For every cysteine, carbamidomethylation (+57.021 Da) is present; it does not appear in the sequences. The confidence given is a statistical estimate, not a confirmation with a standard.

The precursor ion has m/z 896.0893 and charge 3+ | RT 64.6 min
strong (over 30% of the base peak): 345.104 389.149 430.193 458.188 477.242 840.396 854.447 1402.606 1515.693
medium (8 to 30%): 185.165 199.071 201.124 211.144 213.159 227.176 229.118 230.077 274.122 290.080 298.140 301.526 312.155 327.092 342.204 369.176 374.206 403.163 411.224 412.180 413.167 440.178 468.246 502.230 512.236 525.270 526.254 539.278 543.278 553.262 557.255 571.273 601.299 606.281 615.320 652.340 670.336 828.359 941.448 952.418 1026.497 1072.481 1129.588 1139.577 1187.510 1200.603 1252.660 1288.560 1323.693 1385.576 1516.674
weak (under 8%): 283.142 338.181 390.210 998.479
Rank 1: GGDDILVLCEVLNTDMTPHESNTR
ID confidence: very strong, 99%
Elemental formula: C110H180N32O42S2 | Theoretical neutral mass: 2685.2374 Da | Precursor error: +3.2 ppm | Explained intensity: 64% | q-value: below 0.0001 | From protein: Glutamine synthetase (OGH68_09730, A0ABY6I683) | Organism: Streptomyces peucetius | Measured neutral mass: 2685.246 Da | Order taken from the database: G1-D3, C9-V11, D15-M16, P18-H19, N22-R24
What each peak is: y3 (390.210), y4 (477.242), y5 (606.281), y7 (840.396), y8 (941.448), y10 (1187.510), y11 (1288.560), y12 (1402.606), y13 (1515.693), y16 2+ (952.418), b3 (230.077), b4 (345.104), b5 (458.188), b6 (571.273), b7 (670.336), y12-NH3 (1385.576), b4-H2O (327.092), b5-H2O (440.178), b6-H2O (553.262), a5 (430.193), a6 (543.278), LV-CO internal (185.165), DI-CO internal (201.124), LV internal (213.159), IL internal (227.176), DI internal (229.118), LC internal (274.122), CE internal (290.080), DIL internal (342.204), CEV internal (389.149), LCE internal (403.163), VLCE internal (502.230)

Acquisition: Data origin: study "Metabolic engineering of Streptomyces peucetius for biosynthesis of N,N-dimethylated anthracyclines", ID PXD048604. The sample was sourced from Streptomyces peucetius subsp. caesius. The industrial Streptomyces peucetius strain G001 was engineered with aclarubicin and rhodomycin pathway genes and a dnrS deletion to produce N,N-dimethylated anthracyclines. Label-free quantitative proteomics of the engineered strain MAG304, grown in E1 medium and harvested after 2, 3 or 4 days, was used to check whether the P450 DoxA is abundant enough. The peptides result from digestion with trypsin. Fragmentation was carried out by HCD, with Q Exactive HF as the instrument.